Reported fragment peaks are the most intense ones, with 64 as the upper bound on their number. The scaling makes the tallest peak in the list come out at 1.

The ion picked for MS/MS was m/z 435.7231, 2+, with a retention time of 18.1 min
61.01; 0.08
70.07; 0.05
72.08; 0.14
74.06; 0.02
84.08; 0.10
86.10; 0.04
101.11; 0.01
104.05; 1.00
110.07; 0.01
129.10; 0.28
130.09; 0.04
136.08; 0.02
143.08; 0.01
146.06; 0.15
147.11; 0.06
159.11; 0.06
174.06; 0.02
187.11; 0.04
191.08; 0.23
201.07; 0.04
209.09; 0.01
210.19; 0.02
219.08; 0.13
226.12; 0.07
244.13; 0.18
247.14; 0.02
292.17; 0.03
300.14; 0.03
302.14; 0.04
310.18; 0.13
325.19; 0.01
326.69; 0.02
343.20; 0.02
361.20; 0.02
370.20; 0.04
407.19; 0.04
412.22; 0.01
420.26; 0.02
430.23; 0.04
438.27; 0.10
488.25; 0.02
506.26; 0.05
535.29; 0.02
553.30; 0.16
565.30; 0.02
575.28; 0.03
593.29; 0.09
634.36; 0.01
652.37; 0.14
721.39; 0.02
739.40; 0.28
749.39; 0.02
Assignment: MSVDKYK
Confidence: secure
Alternatives: none in contention
Elemental formula: C38H63N9O12S | Monoisotopic mass: 869.4317 Da | Precursor mass error: -0.0 ppm | Precursor neutral mass: 869.432 Da
Labelled peaks: 72.08 -> imm(V) | 84.08 -> imm(K-NH3) | 101.11 -> imm(K) | 104.05 -> imm(M) | 129.10 -> y1-H2O | 130.09 -> y1-NH3 | 136.08 -> imm(Y) | 147.11 -> y1 | 159.11 -> int(SV-CO) | 187.11 -> int(SV) | 191.08 -> a2 | 201.07 -> b2-H2O | 219.08 -> b2 | 244.13 -> int(DK) | 292.17 -> y2-H2O | 300.14 -> b3-H2O | 302.14 -> int(SVD) | 310.18 -> y2 | 326.69 -> y5^2+ | 343.20 -> int(VDK) | 361.20 -> y6-H2O^2+ | 370.20 -> y6^2+ | 407.19 -> int(DKY) | 420.26 -> y3-H2O | 430.23 -> int(SVDK) | 438.27 -> y3 | 506.26 -> int(VDKY) | 535.29 -> y4-H2O | 553.30 -> y4 | 634.36 -> y5-H2O | 652.37 -> y5 | 721.39 -> y6-H2O | 739.40 -> y6

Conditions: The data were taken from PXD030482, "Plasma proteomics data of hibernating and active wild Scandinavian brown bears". organism=Ursus arctos arctos. Sample conditions: material: blood plasma (EDTA); extract: 50K MWCO filter permeate. enzyme=trypsin. The spectra come from Q Exactive HF, and fragmentation was by HCD.